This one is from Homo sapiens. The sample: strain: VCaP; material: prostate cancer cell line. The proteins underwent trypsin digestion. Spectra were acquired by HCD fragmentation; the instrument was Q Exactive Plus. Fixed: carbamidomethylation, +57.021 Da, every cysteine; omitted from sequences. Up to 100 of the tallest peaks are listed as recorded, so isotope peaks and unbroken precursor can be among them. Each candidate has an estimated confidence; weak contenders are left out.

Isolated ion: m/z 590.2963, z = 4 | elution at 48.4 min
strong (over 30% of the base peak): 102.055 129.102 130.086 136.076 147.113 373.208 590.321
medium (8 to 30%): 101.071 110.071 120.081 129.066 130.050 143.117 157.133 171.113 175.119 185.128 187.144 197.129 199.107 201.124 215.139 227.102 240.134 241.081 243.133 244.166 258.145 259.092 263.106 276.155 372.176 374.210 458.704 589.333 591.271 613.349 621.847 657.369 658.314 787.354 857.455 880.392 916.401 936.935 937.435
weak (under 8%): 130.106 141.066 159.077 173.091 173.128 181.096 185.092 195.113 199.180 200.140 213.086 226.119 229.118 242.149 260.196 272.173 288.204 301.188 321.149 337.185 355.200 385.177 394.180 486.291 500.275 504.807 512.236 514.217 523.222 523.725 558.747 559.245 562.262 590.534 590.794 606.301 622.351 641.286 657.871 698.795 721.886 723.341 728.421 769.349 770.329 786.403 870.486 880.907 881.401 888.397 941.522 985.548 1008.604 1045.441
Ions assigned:
- 129.10: y1-H2O
- 147.11: y1
- 102.06: imm. E
- 130.09: y1-NH3
- 120.08: imm. F
- 201.12: b2
- 787.35: b8
- 916.40: b9
- 657.37: y11^2
- 173.13: a2
- 130.11: y1-H2O iso1
- 657.87: y11^2 iso1
- 786.40: y13^2
- 721.89: y12^2
- 1045.44: b10
- 770.33: b8-NH3
- 769.35: b8-H2O
First choice: VTFQ(-17.03)GVGDEEDEDEIIVPKKK (less likely, 35%); or TAEDDETPVDLNKHLYQIEK (less likely, 20%); or something else (about even, 45%)
Different peptides fit this precursor.
Observed mass: 2357.156 Da